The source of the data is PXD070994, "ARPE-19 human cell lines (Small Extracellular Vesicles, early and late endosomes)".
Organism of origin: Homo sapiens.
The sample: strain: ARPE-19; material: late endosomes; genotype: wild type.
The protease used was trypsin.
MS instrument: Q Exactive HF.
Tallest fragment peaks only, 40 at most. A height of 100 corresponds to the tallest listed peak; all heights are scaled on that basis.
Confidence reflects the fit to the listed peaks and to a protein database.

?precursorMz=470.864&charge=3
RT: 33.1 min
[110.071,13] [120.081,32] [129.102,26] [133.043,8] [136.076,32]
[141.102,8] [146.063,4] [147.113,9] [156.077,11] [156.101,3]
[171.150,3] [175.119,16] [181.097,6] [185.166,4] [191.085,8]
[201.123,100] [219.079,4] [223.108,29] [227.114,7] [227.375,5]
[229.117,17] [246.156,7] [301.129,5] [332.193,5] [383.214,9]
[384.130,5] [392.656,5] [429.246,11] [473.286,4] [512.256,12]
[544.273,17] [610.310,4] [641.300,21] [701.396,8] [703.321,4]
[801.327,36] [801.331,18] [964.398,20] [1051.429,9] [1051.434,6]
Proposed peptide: DLMSYC[Carbamidomethyl]EEHAR (0.99)
Monoisotopic mass: 1409.5704 Da
Share of listed intensity explained: 55%
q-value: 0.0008
Protein: Guanine nucleotide-binding protein G(I)/G(S)/G(O) subunit gamma-12 (GNG12, Q9UBI6)
Protein positions: 38-48
Taxon: Homo sapiens
Neutral mass: 1409.570 Da
Peptide ends: one end was not made by the enzyme
Matched peaks: a2 (201.123); imm(Y) (136.076); y5 (641.300); y7 (964.398); y6 (801.331); b2 (229.117); y1 (175.119); imm(H) (110.071); y4 (512.256); y8 (1051.429); y3 (383.214); imm(C(cam)) (133.043); int MS-CO (191.085); y2 (246.156); y6-NH3²⁺ (392.656); int MS (219.079)